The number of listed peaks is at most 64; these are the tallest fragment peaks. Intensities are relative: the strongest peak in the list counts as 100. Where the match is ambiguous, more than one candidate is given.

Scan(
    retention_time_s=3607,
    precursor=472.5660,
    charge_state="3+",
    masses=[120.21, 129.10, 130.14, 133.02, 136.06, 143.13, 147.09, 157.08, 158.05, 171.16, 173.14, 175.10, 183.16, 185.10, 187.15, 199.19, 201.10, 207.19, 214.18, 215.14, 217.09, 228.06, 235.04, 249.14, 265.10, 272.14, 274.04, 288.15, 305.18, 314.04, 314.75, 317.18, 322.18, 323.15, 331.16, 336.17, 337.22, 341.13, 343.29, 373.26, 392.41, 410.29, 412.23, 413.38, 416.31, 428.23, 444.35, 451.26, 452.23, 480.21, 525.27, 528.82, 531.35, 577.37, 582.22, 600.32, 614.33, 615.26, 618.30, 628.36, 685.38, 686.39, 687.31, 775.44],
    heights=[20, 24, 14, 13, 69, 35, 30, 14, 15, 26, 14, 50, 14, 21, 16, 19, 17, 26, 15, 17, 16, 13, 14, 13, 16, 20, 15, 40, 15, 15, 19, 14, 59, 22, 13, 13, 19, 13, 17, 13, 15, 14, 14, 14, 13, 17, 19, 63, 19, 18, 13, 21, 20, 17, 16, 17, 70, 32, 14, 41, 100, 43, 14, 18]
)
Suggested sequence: SSGLTDGIAYEFR 99%
Molecular formula: C62H94N16O22
Precursor error: +2.3 ppm
Matched intensity: 45%
Bond coverage: 5 of 12
Protein's organism: Homo sapiens
Precursor neutral mass: 1414.676 Da
Peak annotations:
322.18: y2
451.26: y3
614.33: y4
685.38: y5
343.29: y5 2+
618.30: b7
305.18: y2-NH3
600.32: b7-H2O
147.09: a2
317.18: a4
157.08: b2-H2O or y1-H2O
175.10: y1 or b2
428.23: y7 2+ or b5-H2O
120.21: imm. F
136.06: imm. Y
452.23: y3 13C
615.26: y4 13C
686.39: y5 13C

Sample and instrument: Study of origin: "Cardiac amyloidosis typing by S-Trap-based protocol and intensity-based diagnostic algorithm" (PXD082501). The sample was taken from Homo sapiens. The study proposes an S-Trap-based microproteomics workflow on laser-capture microdissected Congo-red-positive areas of endomyocardial biopsies, with an intensity-based scoring algorithm for amyloid typing. Mass spectrometry typing was compared with immunohistochemistry and clinical data in patients with cardiac amyloidosis and inconclusive immunohistochemistry or atypical phenotype. Sample conditions: material: endomyocardial biopsy, amyloid-rich microdissected area; clinical group: cardiac amyloidosis; extract: S-Trap tryptic digest. Protease for the digest: trypsin. Acquisition details: instrument Orbitrap Fusion, fragmentation HCD. The fragment scans are low resolution (about ±0.5 m/z).